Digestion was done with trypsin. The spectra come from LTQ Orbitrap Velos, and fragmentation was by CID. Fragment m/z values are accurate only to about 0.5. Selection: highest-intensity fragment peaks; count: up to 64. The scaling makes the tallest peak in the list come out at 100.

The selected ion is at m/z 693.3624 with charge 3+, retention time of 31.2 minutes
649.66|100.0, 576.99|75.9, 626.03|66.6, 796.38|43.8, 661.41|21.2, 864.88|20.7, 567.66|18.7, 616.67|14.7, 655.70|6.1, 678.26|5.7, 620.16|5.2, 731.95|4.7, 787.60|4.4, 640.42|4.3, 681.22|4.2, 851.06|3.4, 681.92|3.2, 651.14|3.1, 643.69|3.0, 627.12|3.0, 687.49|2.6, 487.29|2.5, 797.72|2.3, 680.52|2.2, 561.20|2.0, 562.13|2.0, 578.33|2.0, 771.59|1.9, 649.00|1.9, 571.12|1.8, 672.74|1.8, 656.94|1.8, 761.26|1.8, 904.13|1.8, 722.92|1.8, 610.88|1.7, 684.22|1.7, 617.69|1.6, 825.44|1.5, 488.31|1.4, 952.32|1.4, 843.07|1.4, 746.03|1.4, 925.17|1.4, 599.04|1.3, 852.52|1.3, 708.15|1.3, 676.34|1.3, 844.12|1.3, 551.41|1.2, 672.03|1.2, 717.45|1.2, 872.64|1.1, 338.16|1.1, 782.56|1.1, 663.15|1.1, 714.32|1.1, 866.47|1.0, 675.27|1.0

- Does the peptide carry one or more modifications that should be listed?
  Yes: a TMT 6/10/11-plex tag on the N-terminus and a TMT 6/10/11-plex tag on K1.

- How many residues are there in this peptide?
  Length: 13 residues.

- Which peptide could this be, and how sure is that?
  [+229.1629]-K[+229.1629]QEEQMETEHFAL [confident, 99%]

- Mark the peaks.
  487.29 -> y4, 576.99 -> b10+++, 616.67 -> b6++, 626.03 -> b11+++, 649.66 -> b12+++, 731.95 -> b8++, 796.38 -> b9++, 864.88 -> b10++